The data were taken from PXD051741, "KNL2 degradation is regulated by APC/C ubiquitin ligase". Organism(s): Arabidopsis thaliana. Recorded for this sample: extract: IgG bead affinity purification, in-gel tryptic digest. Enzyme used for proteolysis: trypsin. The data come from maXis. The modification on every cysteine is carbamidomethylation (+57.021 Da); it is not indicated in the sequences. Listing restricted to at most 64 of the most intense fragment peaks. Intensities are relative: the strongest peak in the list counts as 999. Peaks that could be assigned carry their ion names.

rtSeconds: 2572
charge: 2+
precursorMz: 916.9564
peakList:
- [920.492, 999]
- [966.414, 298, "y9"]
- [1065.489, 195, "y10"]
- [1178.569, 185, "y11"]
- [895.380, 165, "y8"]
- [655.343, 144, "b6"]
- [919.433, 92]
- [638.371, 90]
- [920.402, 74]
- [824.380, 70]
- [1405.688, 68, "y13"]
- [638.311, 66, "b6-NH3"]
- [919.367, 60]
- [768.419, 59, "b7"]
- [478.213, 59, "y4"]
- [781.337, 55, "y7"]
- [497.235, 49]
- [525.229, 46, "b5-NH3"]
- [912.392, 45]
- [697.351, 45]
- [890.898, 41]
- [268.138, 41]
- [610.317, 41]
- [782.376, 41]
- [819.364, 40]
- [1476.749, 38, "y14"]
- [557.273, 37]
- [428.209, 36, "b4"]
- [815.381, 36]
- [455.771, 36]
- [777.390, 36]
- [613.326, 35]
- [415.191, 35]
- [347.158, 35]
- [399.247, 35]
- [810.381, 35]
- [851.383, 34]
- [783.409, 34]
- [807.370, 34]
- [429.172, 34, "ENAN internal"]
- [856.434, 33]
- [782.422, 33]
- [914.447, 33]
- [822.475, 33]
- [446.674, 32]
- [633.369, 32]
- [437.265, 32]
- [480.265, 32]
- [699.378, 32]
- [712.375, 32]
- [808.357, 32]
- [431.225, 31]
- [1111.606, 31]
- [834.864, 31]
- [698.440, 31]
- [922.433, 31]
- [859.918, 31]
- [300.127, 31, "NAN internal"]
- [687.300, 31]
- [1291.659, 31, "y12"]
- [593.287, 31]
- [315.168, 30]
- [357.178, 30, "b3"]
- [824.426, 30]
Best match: IENANILVANTAMDTDK
Conf.: 99%
Mods: none
Calculated mass: 1831.8986 Da
Mass error: -0.2 ppm
Explained intensity: 35%
Bond coverage: 9 of 16
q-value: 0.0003
Source protein: T-complex protein 1 subunit beta (CCT2, Q940P8)
Location: 227-243
Protein's organism: Arabidopsis thaliana
Precursor neutral mass: 1831.898 Da
Residues the ladder does not order: I1-N3, T11-M13, D14-K17